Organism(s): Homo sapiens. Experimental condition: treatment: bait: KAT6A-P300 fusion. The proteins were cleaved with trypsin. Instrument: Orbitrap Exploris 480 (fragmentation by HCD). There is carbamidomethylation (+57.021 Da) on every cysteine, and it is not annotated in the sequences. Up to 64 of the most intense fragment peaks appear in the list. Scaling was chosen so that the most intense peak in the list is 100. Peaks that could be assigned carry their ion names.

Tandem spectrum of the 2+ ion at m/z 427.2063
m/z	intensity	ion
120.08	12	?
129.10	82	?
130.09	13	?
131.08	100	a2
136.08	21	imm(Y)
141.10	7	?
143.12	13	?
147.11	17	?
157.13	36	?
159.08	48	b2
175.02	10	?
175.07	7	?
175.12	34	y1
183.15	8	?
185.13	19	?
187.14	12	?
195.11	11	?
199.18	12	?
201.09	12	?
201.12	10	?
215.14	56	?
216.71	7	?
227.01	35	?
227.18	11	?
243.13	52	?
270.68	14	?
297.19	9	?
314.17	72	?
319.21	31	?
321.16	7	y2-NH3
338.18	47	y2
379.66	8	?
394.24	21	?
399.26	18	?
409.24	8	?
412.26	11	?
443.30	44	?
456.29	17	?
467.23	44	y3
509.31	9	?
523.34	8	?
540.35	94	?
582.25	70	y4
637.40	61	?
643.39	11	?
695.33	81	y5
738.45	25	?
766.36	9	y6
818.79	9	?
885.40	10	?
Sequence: SALDEYR
Chance of being right: 0.99
Modifications: none; Molecular formula: C36H56N10O14; Share of listed intensity explained: 33%; Protein match: Active regulator of SIRT1 (RPS19BP1, Q86WX3); Species: Homo sapiens; Precursor neutral mass: 852.398 Da; Stretches of unproven order: none